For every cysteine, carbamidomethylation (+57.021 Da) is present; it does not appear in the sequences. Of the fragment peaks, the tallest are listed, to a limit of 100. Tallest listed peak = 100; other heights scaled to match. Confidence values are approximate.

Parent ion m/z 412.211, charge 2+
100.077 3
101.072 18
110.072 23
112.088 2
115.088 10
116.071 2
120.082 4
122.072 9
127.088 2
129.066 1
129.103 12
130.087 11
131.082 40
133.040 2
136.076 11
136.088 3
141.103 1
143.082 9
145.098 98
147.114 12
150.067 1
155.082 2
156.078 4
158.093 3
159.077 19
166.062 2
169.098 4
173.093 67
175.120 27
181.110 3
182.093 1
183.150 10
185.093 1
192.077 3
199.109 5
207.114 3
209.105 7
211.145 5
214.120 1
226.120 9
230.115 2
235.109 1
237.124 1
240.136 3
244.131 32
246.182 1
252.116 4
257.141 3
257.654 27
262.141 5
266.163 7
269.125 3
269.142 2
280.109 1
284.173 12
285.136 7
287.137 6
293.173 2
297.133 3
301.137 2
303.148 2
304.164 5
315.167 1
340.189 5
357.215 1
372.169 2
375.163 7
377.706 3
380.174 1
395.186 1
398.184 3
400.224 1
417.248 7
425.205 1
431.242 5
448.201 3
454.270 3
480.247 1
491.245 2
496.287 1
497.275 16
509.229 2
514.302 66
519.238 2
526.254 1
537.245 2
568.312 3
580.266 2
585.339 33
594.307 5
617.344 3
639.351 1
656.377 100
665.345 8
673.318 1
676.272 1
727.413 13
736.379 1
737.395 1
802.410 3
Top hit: SAAYFHK
Probability correct: 90%
Chemical formula: C39H54N10O10 | Calculated monoisotopic mass: 822.4024 Da | Bonds covered: 6 of 6 | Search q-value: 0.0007 | Source protein: Mitochondrial outer membrane protein porin (POR1, P83781) | Protein positions: 189-195 | Measured neutral mass: 822.407 Da | Specificity: one end was not made by the enzyme
Fragment assignments:
147.114 y1 +K
284.173 y2 +H
431.242 y3 +F
594.307 y4 +Y
665.345 y5 +A
736.379 y6 +A
159.077 b2 +SA
230.115 b3 +A
129.103 y1-H2O
130.087 y1-NH3
266.163 y2-H2O
131.082 a2
110.072 Imm-H
120.082 Imm-F
136.076 Imm-Y

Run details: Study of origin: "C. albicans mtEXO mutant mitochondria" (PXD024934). Species: Candida albicans. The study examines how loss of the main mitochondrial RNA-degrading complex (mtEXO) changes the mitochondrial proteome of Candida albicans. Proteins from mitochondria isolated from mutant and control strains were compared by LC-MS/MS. Recorded for this sample: material: isolated mitochondria; extract: FASP trypsin digest. Digestion protease: trypsin. Mass spectrometer: LTQ Orbitrap Elite. Fragmentation method: HCD.